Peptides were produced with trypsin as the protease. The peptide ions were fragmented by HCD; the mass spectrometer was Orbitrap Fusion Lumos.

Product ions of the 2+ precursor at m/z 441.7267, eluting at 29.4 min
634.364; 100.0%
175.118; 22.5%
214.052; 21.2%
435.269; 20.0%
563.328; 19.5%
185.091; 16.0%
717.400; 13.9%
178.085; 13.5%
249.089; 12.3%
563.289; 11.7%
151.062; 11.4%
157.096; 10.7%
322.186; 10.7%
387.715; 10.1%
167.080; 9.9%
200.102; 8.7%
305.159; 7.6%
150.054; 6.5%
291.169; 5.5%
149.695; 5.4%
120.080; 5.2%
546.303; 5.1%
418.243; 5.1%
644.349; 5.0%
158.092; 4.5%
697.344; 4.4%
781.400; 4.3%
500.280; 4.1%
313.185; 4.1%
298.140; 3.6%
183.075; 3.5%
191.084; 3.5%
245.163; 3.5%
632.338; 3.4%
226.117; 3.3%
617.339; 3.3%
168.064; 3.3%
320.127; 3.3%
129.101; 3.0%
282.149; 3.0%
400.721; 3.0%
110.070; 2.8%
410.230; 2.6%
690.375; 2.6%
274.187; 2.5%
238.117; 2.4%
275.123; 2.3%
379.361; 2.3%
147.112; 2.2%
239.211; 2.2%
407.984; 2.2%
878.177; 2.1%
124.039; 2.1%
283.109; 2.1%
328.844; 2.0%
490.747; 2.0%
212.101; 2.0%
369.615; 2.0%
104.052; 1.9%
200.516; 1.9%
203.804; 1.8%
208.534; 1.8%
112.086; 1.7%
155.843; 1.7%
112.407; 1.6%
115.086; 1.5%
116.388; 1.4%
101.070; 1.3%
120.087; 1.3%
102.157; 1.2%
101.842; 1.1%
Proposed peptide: TM[Oxidation]AQLFR
P(correct): 0.99
Modifications: oxidation on M2
Chemical formula: C38H63N11O11S
Mass error: -4.6 ppm
Share of listed intensity explained: 57%
Bonds covered: 6 of 6
Peak annotations:
- y1, 175.12
- y2, 322.19
- y3, 435.27
- y4, 563.33
- y5, 634.36
- y6, 781.40
- b2, 249.09
- b3, 320.13
- y1-NH3, 158.09
- y2-NH3, 305.16
- y3-NH3, 418.24
- y4-NH3, 546.30
- y5-NH3, 617.34
- y6-CH4SO, 717.40
- b2-CH4SO, 185.09
- internal-AQ, 200.10
- internal-AQL, 313.19
- immonium Q, 101.07
- immonium M, 104.05
- immonium R-NH3, 112.09
- immonium F, 120.08